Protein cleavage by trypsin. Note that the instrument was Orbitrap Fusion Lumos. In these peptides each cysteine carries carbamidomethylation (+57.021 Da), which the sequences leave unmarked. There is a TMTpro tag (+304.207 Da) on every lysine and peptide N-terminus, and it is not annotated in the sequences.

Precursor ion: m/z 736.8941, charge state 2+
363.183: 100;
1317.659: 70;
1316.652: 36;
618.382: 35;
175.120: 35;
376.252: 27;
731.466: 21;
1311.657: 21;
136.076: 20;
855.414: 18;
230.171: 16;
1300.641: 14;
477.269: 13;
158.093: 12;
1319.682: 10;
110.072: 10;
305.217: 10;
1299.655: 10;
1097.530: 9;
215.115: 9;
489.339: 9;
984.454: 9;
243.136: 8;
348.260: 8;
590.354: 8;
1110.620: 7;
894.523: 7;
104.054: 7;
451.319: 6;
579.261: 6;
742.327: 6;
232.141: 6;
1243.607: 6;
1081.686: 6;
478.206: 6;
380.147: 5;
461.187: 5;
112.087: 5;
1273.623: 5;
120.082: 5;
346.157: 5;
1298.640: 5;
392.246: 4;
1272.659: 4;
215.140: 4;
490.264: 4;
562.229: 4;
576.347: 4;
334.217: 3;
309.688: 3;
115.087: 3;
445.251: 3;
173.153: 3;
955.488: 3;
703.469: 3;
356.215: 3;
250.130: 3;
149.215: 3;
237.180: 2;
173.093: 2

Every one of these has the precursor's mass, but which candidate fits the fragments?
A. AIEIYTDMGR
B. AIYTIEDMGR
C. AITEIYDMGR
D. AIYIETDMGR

The answer is A.

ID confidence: secure, 99%
Interpreted peaks: 175.120 [y(1)]; 232.141 [y(2)]; 363.183 [y(3)]; 478.206 [y(4)]; 579.261 [y(5)]; 742.327 [y(6)]; 855.414 [y(7)]; 984.454 [y(8)]; 1097.530 [y(9)]; 376.252 [b(1)]; 489.339 [b(2)]; 618.382 [b(3)]; 731.466 [b(4)]; 894.523 [b(5)]; 1110.620 [b(7)]; 1298.640 [b(9)]; 158.093 [y(1)-NH3]; 215.115 [y(2)-NH3]; 346.157 [y(3)-NH3]; 461.187 [y(4)-NH3]; 562.229 [y(5)-NH3]; 348.260 [a(1)]; 703.469 [a(4)]; 215.140 [internal-IE-CO]; 243.136 [internal-IE]; 380.147 [internal-YTD]; 104.054 [M immonium]; 112.087 [R-NH3 immonium]; 136.076 [Y immonium]; 305.217 [whole tag]